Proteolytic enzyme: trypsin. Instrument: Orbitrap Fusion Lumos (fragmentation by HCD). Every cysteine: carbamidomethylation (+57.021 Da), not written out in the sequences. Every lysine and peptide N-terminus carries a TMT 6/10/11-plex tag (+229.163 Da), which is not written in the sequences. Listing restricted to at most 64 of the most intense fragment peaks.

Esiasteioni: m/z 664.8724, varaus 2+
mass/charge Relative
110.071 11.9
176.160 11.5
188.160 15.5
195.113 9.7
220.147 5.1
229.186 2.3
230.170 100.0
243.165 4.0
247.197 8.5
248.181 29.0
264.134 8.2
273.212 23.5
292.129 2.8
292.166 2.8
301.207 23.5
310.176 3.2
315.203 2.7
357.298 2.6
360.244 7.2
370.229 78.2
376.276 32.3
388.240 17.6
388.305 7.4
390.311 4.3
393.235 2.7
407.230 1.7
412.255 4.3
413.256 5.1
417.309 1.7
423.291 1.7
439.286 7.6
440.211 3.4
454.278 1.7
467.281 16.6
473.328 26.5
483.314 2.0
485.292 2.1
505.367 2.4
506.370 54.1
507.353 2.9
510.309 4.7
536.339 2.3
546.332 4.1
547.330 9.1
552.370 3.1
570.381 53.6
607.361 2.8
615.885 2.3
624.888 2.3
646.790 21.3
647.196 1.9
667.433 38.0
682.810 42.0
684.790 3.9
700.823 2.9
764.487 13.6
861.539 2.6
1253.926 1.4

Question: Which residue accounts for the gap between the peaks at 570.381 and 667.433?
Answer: Between the peaks lies a gap of 97.052, matching proline (P), for which the residue mass is 97.053.

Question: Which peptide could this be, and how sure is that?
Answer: AS(ph)PPPPPK
Certainty: 99%
Other possibilities: -

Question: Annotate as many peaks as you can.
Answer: y1 = 376.28 | y2 = 473.33 | y3 = 570.38 | y4 = 667.43 | y5 = 764.49 | y6 = 861.54 | b1 = 301.21 | y3-18 = 552.37 | b2-98 = 370.23 | b3-98 = 467.28 | a1 = 273.21 | a2 = 440.21 | prec-98^2+ = 615.89 | int(PP) = 195.11 | int(PPP) = 292.17 | intact tag = 230.17

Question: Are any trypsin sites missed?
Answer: There are none.

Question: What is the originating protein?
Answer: Serine/arginine repetitive matrix protein 1 (SRRM1, Q8IYB3), residues 615 to 622.